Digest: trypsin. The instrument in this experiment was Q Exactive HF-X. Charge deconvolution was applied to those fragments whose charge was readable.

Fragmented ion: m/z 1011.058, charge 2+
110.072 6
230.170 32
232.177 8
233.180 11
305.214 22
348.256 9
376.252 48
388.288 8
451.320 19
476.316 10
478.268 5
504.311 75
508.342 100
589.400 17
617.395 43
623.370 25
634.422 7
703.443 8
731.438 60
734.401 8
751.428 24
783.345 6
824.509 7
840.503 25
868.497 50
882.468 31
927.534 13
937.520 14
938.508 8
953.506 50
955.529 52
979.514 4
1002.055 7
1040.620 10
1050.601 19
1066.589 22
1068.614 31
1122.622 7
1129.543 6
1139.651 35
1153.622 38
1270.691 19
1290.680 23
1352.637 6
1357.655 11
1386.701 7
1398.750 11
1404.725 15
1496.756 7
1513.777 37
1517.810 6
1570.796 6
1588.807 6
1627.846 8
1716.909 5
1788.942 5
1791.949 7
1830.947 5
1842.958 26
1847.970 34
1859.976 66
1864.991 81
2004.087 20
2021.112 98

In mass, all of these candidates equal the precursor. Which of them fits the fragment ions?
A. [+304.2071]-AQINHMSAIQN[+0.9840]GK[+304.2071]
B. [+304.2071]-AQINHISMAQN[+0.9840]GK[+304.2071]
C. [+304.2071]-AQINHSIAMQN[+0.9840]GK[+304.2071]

C; [+304.2071]-AQINHSIAMQN[+0.9840]GK[+304.2071]. Matching b and y ions: 17 for A, 19 for B and 24 for C.

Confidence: high, 99%
Assigned peaks:
110.072 → imm H
305.214 → tag ion
348.256 → a1
376.252 → b1
451.320 → y1
476.316 → a2
478.268 → b6 2+
504.311 → b2
508.342 → y2
589.400 → a3
617.395 → b3
623.370 → y3
703.443 → a4
731.438 → b4
734.401 → y4-NH3
751.428 → y4
840.503 → a5
868.497 → b5
882.468 → y5
927.534 → a6
937.520 → b6-H2O
938.508 → b6-NH3
953.506 → y6
955.529 → b6
1002.055 → parent-H2O 2+
1040.620 → a7
1050.601 → b7-H2O
1066.589 → y7
1068.614 → b7
1122.622 → b8-NH3
1139.651 → b8
1153.622 → y8
1270.691 → b9
1290.680 → y9
1398.750 → b10
1404.725 → y10
1496.756 → b11-NH3
1513.777 → b11
1517.810 → y11
1570.796 → b12
1627.846 → y12-H2O
2021.112 → parent